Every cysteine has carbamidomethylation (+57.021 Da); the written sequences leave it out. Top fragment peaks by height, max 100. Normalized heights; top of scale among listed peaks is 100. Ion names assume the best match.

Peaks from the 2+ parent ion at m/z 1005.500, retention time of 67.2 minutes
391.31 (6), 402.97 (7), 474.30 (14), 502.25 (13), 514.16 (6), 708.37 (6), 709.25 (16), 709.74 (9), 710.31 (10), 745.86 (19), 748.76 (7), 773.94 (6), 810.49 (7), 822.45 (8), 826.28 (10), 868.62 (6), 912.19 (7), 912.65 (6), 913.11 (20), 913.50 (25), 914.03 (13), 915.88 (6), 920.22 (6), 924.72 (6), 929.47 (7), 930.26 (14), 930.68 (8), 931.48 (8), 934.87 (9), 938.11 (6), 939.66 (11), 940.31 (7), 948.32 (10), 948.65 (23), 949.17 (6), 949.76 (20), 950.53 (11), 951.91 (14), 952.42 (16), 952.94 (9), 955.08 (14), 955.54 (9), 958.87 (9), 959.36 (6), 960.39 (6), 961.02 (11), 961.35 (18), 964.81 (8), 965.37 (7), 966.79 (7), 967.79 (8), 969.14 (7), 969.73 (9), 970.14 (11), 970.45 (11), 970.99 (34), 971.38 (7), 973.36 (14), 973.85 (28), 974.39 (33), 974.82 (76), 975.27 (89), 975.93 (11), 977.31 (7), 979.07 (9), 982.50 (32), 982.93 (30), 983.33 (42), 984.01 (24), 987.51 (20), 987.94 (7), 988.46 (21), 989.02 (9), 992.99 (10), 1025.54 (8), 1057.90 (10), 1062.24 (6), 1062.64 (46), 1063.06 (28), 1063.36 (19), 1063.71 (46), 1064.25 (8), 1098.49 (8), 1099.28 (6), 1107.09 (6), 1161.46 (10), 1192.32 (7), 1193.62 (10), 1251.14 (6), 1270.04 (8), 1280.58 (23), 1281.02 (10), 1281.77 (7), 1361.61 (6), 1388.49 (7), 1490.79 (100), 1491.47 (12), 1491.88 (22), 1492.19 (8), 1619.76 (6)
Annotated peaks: 391.31 b4, 474.30 y4, 502.25 b5-H2O, 810.49 y15++, 930.68 y8-H2O or b9-H2O, 948.65 y8, 987.51 b10-H2O or y9-H2O, 1062.64 y10, 1193.62 y11, 1280.58 y12, 1490.79 y14, 1619.76 y15
Putative peptide: FGVSEPISMGGPTEFDVIK
Assignment confidence: 90%
Modified residues: none; Chemical formula: C91H140N20O29S; Measured neutral mass: 2008.985 Da

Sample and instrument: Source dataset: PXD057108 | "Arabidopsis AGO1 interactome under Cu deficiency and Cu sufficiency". Sample source (organism): Arabidopsis thaliana. The sample: strain: Col-0; material: seedlings; time: 12 days growth; extract: Strep-Tactin affinity purification of TST-AGO1 complexes. Proteolysis was carried out with trypsin. Fragmentation was carried out by CID, with Orbitrap Fusion as the instrument. Fragment tolerance: 0.5 m/z.